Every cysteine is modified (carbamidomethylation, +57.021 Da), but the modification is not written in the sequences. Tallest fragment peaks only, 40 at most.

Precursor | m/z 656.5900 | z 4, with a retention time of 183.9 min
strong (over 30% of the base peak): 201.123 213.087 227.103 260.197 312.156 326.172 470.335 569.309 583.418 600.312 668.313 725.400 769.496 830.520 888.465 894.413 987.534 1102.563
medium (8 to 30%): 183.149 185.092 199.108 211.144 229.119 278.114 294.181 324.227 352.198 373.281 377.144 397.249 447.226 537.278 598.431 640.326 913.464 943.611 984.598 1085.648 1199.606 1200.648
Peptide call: TLHQGMPEVYN[Deamidated]FDFITMKPILK
Estimated confidence: 70%
Next best: TLHQGMPEVYNFDFITMKPILK at M+1, probability 20%
The extra dalton could be deamidation or an isotope peak.
Organism: Homo sapiens | Observed mass: 2622.331 Da
Fragment annotation for the leading candidate:
  260.197 y2
  373.281 y3
  470.335 y4
  598.431 y5
  830.520 y7
  943.611 y8
  352.198 b3
  537.278 b5
  668.313 b6
  894.413 b8
  725.400 y12-18(2+)
  640.326 a6
  324.227 int. PIL
  326.172 int. PEV

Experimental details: The sample derives from Homo sapiens. Conditions of this sample: material: colon mucosa biopsy (sigmoid); clinical group: ulcerative colitis (non-inflamed tissue); method: nanoLC C18, Q Exactive Plus, positive DDA, label-free. The digesting enzyme was trypsin. Fragmentation by HCD.